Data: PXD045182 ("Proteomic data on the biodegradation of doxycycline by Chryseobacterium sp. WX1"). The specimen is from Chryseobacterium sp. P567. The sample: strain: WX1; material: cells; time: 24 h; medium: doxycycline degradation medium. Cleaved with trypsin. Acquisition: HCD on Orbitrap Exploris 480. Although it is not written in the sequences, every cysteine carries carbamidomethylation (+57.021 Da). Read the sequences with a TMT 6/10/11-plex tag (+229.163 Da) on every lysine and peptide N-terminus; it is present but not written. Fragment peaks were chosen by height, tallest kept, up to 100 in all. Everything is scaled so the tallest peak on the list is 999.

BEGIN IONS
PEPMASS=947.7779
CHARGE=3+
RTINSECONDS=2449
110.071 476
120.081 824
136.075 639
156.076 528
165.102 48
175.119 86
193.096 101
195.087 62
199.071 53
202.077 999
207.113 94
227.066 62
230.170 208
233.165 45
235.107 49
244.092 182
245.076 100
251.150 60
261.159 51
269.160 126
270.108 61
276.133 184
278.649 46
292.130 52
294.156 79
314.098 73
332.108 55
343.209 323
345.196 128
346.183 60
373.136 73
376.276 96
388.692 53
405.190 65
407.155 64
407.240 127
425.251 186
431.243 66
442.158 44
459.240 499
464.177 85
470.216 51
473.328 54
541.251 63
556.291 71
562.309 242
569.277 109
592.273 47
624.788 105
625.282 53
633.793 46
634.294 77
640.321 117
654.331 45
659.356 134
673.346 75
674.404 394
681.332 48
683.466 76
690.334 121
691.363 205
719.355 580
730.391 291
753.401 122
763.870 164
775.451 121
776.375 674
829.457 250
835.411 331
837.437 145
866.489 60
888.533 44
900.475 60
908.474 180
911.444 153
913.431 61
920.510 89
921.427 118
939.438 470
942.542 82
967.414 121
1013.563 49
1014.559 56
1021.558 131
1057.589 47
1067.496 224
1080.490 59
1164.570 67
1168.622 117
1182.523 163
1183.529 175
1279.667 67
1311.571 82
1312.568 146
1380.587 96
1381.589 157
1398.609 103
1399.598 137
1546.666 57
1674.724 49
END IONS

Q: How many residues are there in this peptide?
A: Peptide length = 22 residues.

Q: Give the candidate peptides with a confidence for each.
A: DNPYGYQDESFQFIAFQHGVLH
Assignment confidence: 0.90

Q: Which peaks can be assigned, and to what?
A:
- 110.071: imm. H
- 120.081: imm. F
- 136.075: imm. Y
- 156.076: y1
- 195.087: HG internal
- 207.113: SF-28 internal
- 227.066: DE-18 internal
- 230.170: tag ion
- 233.165: FI-28 internal
- 235.107: SF internal
- 244.092: QD internal
- 245.076: DE internal
- 251.150: y2-18
- 261.159: FI internal
- 269.160: y2
- 276.133: FQ internal
- 292.130: YQ internal
- 294.156: HGV internal
- 314.098: DES-18 internal
- 332.108: DES internal
- 345.196: b1
- 373.136: QDE internal
- 407.155: YQD internal
- 407.240: y4-18
- 425.251: y4
- 431.243: a2
- 459.240: b2
- 464.177: GYQD internal
- 470.216: FQHG internal
- 556.291: b3
- 562.309: y5
- 673.346: y6-17
- 691.363: a4
- 719.355: b4
- 776.375: b5
- 837.437: y7
- 908.474: y8
- 911.444: a6
- 921.427: b6-18
- 939.438: b6
- 1021.558: y9
- 1067.496: b7
- 1168.622: y10
- 1182.523: b8
- 1183.529: b8+i
- 1279.667: y11-17
- 1311.571: b9
- 1380.587: b10-18
- 1381.589: b10-18+i
- 1398.609: b10

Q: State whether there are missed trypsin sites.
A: None present.

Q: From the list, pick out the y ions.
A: y1, y2, y4, y5, y7, y8, y9 and y10.